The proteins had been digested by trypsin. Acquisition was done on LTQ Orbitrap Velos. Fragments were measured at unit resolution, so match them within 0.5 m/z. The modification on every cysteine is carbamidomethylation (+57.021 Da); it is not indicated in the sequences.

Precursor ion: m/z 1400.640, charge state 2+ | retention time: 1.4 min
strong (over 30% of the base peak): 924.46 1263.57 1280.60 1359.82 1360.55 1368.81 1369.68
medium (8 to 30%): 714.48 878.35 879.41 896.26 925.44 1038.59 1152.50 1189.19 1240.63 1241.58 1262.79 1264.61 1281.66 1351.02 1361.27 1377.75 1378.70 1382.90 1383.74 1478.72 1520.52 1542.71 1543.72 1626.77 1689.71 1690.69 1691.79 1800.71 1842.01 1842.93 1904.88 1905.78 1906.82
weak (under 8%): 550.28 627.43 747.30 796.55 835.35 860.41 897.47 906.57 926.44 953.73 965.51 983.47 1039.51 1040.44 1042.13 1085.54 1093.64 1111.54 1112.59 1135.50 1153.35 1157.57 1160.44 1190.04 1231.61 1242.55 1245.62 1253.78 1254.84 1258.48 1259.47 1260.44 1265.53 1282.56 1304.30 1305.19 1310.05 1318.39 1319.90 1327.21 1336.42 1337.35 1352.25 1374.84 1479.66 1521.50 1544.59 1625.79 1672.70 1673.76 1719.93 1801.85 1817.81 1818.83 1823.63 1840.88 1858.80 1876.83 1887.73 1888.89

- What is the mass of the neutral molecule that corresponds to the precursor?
  2799.265 Da [(m/z − 1.00728) × 2].

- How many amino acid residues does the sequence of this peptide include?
  Residue count: 24.

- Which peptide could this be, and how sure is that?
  {"EFFGSSQLSQFM(ox)DQNNPLSEITHK": "99%"}

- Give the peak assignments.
  y11+ at 1280.60 | y8+ at 924.46 | y11-NH3+ at 1263.57 | y16+ at 1904.88 | y11+ isotope at 1281.66 | b8-H2O+ at 878.35 | y16+ isotope at 1905.78 | y22++ at 1262.79 | y14+ at 1689.71 | y11-NH3+ isotope at 1264.61 | y14+ isotope at 1690.69 | y8+ isotope at 925.44 | b8+ at 896.26 | y13+ at 1542.71 | y10+ at 1152.50 | y15-NH3+ at 1800.71 | y12-NH3+ at 1378.70 | y9+ at 1038.59 | y21++ at 1189.19 | b13+ at 1520.52 | b11-NH3+ at 1241.58 | b11-H2O+ at 1240.63 | y6+ at 714.48 | y13+ isotope at 1543.72 | b11+ at 1258.48 | b5-H2O+ at 550.28 | y16-NH3+ at 1887.73 | y14-NH3+ at 1672.70 | b10+ at 1111.54 | y9+ isotope at 1039.51 | y15-NH3+ isotope at 1801.85 | y10+ isotope at 1153.35 | b13+ isotope at 1521.50 | y10-NH3+ at 1135.50 | y15+ isotope at 1818.83 | y15+ at 1817.81 | y14-NH3+ isotope at 1673.76 | y16-NH3+ isotope at 1888.89 | y5+ at 627.43 | b11+ isotope at 1259.47 | b9-H2O+ at 965.51 | b10+ isotope at 1112.59 | b16+ at 1876.83 | b11-NH3+ isotope at 1242.55 | b16-H2O+ at 1858.80 | b9+ at 983.47

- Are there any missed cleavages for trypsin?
  Missed sites: 0.